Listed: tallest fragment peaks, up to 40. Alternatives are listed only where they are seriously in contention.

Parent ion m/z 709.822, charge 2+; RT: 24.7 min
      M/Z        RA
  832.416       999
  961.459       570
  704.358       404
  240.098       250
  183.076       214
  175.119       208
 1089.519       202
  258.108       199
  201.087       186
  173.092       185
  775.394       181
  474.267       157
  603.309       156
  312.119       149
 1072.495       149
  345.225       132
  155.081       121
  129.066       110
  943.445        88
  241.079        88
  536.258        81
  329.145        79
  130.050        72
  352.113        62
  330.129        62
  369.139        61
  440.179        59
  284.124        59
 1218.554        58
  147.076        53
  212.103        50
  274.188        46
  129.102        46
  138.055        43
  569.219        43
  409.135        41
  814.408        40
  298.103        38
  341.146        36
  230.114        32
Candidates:
  EAEQEGATEEAVR, probability 0.99
Mods: none
Monoisotopic mass: 1417.6321 Da
Protein match: Methylthioribose-1-phosphate isomerase (MRI1, G1TPW2)
Location: 110-122
Protein's organism: Oryctolagus cuniculus
Measured neutral mass: 1417.629 Da
What each peak is:
129.066 → GA internal
173.092 → a2
175.119 → y1
183.076 → b2-H2O
201.087 → b2
212.103 → GAT-H2O internal
230.114 → GAT internal
240.098 → EQ-H2O internal
258.108 → EQ internal
274.188 → y2
312.119 → b3-H2O
329.145 → AEQ internal
330.129 → b3
345.225 → y3
440.179 → b4-H2O
474.267 → y4
536.258 → y10-H2O++
569.219 → b5-H2O
603.309 → y5
704.358 → y6
775.394 → y7
814.408 → y8-H2O
832.416 → y8
943.445 → y9-H2O
961.459 → y9
1072.495 → y10-NH3
1089.519 → y10
1218.554 → y11

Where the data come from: Organism of origin: Oryctolagus cuniculus. Conditions of this sample: material: brain-derived extracellular vesicles. The protease used was trypsin. Measurements were performed with Orbitrap Exploris 240 as the instrument.